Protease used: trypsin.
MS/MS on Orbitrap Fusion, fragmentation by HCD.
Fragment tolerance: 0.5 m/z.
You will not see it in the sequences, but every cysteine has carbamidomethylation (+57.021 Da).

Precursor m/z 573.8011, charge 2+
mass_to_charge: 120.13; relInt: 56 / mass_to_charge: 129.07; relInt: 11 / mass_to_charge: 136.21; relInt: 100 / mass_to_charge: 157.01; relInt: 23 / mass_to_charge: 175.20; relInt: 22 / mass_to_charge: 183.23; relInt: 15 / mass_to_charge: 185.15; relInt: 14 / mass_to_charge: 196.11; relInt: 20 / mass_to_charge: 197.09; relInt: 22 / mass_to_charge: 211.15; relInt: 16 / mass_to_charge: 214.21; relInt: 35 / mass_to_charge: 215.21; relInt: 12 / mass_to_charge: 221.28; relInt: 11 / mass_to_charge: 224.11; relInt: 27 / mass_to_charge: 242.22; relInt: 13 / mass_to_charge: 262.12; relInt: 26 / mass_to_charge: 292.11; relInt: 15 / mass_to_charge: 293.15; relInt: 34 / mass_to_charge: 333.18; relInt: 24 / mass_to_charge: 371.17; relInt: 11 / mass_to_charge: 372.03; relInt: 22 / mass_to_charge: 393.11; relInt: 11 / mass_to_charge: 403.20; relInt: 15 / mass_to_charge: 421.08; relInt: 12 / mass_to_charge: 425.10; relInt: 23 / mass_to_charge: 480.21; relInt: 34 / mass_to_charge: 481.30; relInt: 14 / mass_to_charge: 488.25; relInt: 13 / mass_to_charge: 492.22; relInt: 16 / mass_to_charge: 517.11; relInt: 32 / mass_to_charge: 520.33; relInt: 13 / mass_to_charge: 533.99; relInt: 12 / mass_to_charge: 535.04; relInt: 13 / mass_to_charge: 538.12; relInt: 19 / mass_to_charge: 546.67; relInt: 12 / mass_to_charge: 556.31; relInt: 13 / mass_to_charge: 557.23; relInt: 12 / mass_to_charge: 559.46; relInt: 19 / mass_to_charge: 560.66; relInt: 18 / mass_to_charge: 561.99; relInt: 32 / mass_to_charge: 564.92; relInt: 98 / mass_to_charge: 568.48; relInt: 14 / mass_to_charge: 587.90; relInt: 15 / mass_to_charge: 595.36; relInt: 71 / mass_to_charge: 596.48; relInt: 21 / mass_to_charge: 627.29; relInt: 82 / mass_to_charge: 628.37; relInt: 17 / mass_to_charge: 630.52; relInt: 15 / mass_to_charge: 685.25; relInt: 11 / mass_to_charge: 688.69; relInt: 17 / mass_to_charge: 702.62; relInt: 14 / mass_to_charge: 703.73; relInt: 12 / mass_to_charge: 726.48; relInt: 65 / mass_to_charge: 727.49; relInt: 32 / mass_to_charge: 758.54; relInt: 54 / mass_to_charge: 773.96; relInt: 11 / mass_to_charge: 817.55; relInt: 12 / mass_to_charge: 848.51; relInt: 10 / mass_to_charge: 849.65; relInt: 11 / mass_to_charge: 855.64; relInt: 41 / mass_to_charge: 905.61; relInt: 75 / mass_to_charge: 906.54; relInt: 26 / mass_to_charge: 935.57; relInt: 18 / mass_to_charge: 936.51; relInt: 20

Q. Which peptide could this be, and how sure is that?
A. QLFYGLYSR [0.99]

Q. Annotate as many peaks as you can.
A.
imm(F): 120.13
imm(Y): 136.21
y1+: 175.20
a2+: 214.21
b2-H2O+: 224.11
b2+: 242.22
y2+: 262.12
b3-H2O+: 371.17
y3+: 425.10
y4-H2O+: 520.33
prec-H2O++: 564.92
y5+: 595.36
y5+ 13C: 596.48
y6+: 758.54
y7+: 905.61
y7+ 13C: 906.54

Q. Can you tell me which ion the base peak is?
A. m/z 136.21 is identified as imm(Y), representing the immonium ion of tyrosine.